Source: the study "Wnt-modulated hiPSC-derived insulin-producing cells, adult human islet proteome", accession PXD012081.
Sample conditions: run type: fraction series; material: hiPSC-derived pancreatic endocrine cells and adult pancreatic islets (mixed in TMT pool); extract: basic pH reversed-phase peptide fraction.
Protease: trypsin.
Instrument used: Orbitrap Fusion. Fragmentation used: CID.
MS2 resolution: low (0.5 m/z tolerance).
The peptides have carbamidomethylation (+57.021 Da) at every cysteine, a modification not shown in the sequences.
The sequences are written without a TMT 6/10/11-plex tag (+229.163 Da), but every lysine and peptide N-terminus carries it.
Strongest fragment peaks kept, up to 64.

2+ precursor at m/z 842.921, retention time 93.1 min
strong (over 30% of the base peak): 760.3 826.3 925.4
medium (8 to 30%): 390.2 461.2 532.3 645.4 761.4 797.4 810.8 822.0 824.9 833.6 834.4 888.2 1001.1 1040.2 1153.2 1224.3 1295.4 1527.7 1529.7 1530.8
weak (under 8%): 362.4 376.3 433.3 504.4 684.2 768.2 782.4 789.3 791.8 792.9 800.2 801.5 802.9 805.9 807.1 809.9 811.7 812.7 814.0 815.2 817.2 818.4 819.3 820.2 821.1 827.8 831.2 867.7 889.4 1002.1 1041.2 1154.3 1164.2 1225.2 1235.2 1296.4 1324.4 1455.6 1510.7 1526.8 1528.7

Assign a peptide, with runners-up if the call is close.
CAALDGAIYCVSR
Conf.: high, 99%

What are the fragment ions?
925.4 y8, 760.3 b5, 797.4 y6, 888.2 b7, 532.3 b3, 1295.4 y12, 1040.2 y9, 1224.3 y11, 390.2 b1, 461.2 b2, 645.4 b4, 1153.2 y10, 833.6 parent-H2O^2, 761.4 b5 M+1, 817.2 b6, 433.3 a2, 1154.3 y10 M+1, 1296.4 y12 M+1, 684.2 y5, 1041.2 y9 M+1, 889.4 b7 M+1, 1225.2 y11 M+1, 1510.7 b12, 789.3 a6, 1324.4 b10

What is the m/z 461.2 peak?
m/z 461.2, ion b2, the first 2 residues (CA), charge 1+.

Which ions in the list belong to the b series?
b1, b2, b3, b4, b5, b6, b7, b10 and b12.